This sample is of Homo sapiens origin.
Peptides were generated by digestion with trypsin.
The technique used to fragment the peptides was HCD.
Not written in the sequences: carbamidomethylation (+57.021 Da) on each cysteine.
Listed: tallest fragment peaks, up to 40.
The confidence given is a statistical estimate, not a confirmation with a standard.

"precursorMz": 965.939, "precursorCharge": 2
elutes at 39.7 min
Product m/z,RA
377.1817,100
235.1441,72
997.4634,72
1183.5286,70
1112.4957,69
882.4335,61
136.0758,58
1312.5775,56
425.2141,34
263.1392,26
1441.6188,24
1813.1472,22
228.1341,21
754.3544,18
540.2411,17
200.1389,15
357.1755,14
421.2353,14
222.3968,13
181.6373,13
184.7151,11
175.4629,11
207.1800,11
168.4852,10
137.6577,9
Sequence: YVNLEEADN(+0.98)QTLDSYR (98%)
Explained intensity: 84% | Bond coverage: 10 of 15 | Protein match: Dual specificity protein kinase TTK (TTK, P33981) | Position in protein: 554-569 | Species: Homo sapiens | Measured neutral mass: 1929.863 Da
Peak labels:
imm Y: 136.0758
internal NL-CO: 200.1389
internal NL: 228.1341
a2: 235.1441
b2: 263.1392
internal NLE: 357.1755
b3: 377.1817
y3: 425.2141
y4: 540.2411
y7: 882.4335
y8: 997.4634
y9: 1112.4957
y10: 1183.5286
y11: 1312.5775
y12: 1441.6188